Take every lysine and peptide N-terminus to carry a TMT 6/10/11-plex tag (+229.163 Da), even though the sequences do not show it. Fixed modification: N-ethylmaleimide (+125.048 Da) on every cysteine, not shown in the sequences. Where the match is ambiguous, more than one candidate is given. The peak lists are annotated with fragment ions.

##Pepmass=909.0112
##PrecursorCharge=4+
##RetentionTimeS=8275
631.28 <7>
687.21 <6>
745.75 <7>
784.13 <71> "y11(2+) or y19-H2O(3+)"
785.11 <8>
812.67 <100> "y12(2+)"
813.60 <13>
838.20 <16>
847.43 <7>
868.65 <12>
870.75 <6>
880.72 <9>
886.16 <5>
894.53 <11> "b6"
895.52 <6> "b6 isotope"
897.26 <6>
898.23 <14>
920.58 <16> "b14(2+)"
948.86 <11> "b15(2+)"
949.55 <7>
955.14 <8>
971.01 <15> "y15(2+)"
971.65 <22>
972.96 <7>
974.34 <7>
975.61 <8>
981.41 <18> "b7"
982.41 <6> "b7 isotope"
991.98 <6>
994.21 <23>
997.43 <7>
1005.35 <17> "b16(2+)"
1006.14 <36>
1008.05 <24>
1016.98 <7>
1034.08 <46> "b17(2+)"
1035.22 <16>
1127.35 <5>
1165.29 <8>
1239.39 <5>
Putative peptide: VVGYFVSGCDPTIM[+15.9949]GIGPVPAIN[+0.9840]GALKK (confidence 0.65); alternatively anything else (confidence 0.35)

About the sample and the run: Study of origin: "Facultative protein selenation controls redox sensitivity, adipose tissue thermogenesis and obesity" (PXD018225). Sample source (organism): Mus musculus. Enzyme: trypsin. How were the spectra acquired? On LTQ Orbitrap Velos, using CID. Low-resolution MS/MS; allow 0.5 m/z on fragment masses.